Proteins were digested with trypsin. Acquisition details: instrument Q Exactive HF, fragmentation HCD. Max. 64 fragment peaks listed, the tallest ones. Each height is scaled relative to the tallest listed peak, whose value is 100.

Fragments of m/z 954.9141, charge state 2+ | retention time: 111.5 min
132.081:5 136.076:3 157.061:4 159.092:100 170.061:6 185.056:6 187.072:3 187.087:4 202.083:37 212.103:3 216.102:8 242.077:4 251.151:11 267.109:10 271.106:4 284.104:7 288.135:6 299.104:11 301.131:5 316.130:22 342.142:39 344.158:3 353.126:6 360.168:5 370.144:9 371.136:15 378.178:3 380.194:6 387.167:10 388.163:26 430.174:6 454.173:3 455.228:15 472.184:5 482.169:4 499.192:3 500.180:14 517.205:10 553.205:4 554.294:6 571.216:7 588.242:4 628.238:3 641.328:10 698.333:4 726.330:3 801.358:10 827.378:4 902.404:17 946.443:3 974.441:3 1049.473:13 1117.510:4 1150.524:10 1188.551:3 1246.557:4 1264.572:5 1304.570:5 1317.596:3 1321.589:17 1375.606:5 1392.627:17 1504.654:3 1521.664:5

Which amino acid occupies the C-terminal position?
Glycine (G).

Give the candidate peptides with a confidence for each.
* SNWEAGNTFTC(+57.02)SVLHEG | 99%

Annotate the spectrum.
| m/z | ion |
|---|---|
| 159.09 | W immonium |
| 185.06 | b2-NH3 |
| 187.07 | y2-H2O |
| 202.08 | b2 |
| 251.15 | LH internal |
| 267.11 | HE internal |
| 288.14 | WE-CO internal |
| 301.13 | NW internal |
| 316.13 | WE internal |
| 342.14 | y3 |
| 344.16 | AGNT internal |
| 360.17 | a3 |
| 371.14 | b3-NH3 |
| 380.19 | LHE internal |
| 387.17 | WEA internal |
| 388.16 | b3 |
| 430.17 | NWE internal |
| 455.23 | y4 |
| 499.19 | b4-H2O |
| 500.18 | b4-NH3 |
| 517.21 | b4 |
| 554.29 | y5 |
| 571.22 | b5-NH3 |
| 588.24 | b5 |
| 628.24 | b6-NH3 |
| 641.33 | y6 |
| 801.36 | y7 |
| 902.40 | y8 |
| 1049.47 | y9 |
| 1150.52 | y10 |
| 1246.56 | y11-H2O |
| 1264.57 | y11 |
| 1304.57 | y12-NH3 |
| 1321.59 | y12 |
| 1375.61 | y13-NH3 |
| 1392.63 | y13 |
| 1504.65 | y14-NH3 |
| 1521.66 | y14 |

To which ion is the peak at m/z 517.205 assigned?
mz=517.205; ion=b4; description=the first 4 residues (SNWE), charge 1+

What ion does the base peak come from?
The m/z 159.092 peak is W immonium, meaning the immonium ion of tryptophan.